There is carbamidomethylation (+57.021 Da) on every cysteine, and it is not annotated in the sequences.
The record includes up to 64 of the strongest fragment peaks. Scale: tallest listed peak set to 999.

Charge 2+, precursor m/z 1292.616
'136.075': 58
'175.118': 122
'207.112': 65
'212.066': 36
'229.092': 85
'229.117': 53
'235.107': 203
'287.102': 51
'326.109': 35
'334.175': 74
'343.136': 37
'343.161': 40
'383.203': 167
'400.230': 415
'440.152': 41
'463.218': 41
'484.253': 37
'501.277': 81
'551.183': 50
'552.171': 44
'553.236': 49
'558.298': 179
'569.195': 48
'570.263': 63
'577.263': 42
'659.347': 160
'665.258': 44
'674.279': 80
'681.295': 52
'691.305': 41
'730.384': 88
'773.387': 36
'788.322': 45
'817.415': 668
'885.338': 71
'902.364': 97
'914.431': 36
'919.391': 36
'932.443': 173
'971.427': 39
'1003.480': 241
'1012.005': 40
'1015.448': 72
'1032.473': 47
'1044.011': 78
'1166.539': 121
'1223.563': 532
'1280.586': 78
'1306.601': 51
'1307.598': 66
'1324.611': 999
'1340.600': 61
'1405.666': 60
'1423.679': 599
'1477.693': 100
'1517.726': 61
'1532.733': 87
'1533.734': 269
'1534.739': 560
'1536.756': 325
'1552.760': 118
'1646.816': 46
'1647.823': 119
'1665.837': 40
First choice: unassigned
Precursor neutral mass: 2583.217 Da

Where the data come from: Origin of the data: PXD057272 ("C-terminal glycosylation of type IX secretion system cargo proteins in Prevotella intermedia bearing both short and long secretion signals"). The sample was sourced from Prevotella intermedia ATCC 25611 = DSM 20706. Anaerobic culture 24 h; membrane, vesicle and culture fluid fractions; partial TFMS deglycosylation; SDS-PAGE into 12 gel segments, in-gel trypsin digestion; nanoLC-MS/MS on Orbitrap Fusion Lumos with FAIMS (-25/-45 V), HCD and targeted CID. Sample details: strain: ATCC 25611; medium: brain-heart infusion and tryptic soy broth with hemin, vitamin K and cysteine; time: 24 h growth. Enzyme: trypsin. Mass spectrometer used: Orbitrap Fusion Lumos.